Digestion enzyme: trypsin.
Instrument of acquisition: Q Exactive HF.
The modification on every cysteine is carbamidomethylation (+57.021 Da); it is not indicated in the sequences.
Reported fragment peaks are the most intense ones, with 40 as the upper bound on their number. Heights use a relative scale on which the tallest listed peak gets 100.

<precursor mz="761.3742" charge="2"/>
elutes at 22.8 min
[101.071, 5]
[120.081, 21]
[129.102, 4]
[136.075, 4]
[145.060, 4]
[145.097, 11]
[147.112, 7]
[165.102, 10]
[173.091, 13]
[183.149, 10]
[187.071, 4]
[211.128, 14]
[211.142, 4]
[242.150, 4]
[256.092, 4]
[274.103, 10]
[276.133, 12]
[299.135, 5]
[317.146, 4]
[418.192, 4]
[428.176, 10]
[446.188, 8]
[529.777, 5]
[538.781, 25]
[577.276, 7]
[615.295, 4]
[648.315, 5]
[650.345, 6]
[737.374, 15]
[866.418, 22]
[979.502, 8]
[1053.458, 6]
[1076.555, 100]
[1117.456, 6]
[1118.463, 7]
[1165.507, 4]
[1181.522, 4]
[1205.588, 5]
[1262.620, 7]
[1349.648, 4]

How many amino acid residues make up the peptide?
Peptide length = 15 residues.

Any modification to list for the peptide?
No, none.

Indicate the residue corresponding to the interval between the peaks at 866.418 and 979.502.
It works out to 113.084, which fits leucine or isoleucine (L/I) (residue mass 113.084).

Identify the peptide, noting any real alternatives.
TASGEPIESSTTVSR
Estimated confidence: 0.99

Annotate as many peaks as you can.
m/z 1076.555: y10
m/z 538.781: y10++
m/z 866.418: y8
m/z 737.374: y7
m/z 173.091: b2
m/z 145.097: a2
m/z 183.149: int(PI-CO)
m/z 274.103: int(SGE)
m/z 428.176: b5-H2O
m/z 979.502: y9
m/z 446.188: b5
m/z 1262.620: y12
m/z 650.345: y6
m/z 299.135: b4-H2O
m/z 1205.588: y11
m/z 529.777: y10-H2O++
m/z 145.060: int(SG)
m/z 1349.648: y13
m/z 187.071: int(GE)
m/z 211.142: int(PI)
m/z 317.146: b4
m/z 256.092: int(SGE-H2O)
m/z 418.192: a5
m/z 615.295: int(PIESST)